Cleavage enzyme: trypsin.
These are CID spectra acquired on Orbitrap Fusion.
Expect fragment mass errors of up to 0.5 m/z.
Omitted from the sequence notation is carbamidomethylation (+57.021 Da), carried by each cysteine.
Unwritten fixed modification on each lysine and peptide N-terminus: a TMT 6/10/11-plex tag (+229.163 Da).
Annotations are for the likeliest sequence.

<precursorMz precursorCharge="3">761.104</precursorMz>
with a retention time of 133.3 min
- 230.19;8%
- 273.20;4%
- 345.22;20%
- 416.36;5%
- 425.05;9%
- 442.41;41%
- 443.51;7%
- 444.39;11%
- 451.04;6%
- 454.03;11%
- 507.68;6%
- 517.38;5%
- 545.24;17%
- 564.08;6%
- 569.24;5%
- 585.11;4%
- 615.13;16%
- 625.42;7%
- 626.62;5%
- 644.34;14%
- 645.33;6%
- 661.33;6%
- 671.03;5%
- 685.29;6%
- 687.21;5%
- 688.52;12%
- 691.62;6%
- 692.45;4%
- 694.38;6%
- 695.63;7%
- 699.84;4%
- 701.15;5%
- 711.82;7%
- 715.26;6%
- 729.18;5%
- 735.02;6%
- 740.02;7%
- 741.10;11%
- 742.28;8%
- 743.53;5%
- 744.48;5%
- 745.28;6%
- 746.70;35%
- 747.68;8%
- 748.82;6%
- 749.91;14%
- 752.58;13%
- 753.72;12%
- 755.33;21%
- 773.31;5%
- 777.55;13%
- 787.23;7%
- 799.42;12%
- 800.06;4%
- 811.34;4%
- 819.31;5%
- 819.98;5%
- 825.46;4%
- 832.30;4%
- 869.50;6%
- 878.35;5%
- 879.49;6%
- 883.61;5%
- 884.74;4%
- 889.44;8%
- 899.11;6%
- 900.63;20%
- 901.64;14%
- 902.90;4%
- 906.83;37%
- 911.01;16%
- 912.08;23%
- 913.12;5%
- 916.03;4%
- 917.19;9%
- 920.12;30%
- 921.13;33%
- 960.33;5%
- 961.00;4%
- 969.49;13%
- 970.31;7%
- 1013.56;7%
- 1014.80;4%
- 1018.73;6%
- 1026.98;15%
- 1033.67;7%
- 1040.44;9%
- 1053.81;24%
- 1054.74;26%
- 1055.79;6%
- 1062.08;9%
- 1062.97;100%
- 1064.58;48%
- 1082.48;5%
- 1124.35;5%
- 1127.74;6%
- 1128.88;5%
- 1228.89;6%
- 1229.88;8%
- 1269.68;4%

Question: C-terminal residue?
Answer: R, arginine.

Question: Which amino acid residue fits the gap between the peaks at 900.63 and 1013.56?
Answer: For a gap of 112.93, the match is leucine or isoleucine (L/I), with residue mass 113.08.

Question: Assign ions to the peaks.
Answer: 345.22 = y3 or b1; 416.36 = a2; 442.41 = y4; 443.51 = y4+i; 444.39 = b2; 517.38 = a3; 545.24 = b3; 615.13 = y9^2; 644.34 = b4; 645.33 = b4+i; 688.52 = y10^2; 755.33 = p-H2O^3; 799.42 = y5; 900.63 = y6; 901.64 = y6+i; 969.49 = y15^2 or b13^2; 1013.56 = y7; 1053.81 = b7 or b15^2; 1127.74 = y8; 1128.88 = y8+i; 1228.89 = y9

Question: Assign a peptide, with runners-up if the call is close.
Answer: DVTVDFFTNLTKPGLR
Assignment confidence: confident, 99%

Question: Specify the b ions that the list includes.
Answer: b2, b3 and b4.

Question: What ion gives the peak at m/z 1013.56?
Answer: mz=1013.56; ion=y7; description=the last 7 residues (LTKPGLR), charge 1+

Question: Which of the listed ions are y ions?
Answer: y4, y5, y6, y7, y8, y9 and y10.